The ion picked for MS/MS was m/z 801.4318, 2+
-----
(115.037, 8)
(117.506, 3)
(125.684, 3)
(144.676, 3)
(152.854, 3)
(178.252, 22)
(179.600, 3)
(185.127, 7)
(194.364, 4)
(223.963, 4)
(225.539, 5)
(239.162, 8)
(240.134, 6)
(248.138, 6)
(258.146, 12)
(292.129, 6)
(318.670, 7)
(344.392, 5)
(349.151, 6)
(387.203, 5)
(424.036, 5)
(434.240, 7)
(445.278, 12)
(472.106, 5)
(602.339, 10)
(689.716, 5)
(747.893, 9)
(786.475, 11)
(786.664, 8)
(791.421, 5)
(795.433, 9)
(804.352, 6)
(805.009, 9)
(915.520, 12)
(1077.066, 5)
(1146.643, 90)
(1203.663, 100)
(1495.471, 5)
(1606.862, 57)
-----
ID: IGSFGPQEDLLFLR(+10)
Reliability: probable
Lower-ranked matches: n/a
Error: +0.1 ppm
Explained intensity: 13%
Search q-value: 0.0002
Stretches of unproven order: I1-S3, F4-Q7, D9-L11, F12-L13
Annotated peaks:
y1: 185.127
b3-H2O: 240.134
b3: 258.146
b4-H2O: 387.203
y3: 445.278
y6: 786.475
y7: 915.520

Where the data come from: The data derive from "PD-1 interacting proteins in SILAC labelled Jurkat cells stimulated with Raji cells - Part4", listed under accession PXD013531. The sample was taken from Homo sapiens. Sample details: strain: Jurkat T cells with heavy-labelled Raji B cells; material: PD-1-OST affinity-purified complexes from cell lysate; extract: Strep-Tactin affinity purification. Protease for the digest: trypsin. Acquisition instrument: Orbitrap Fusion Lumos. Charge deconvolution was applied to those fragments whose charge was readable.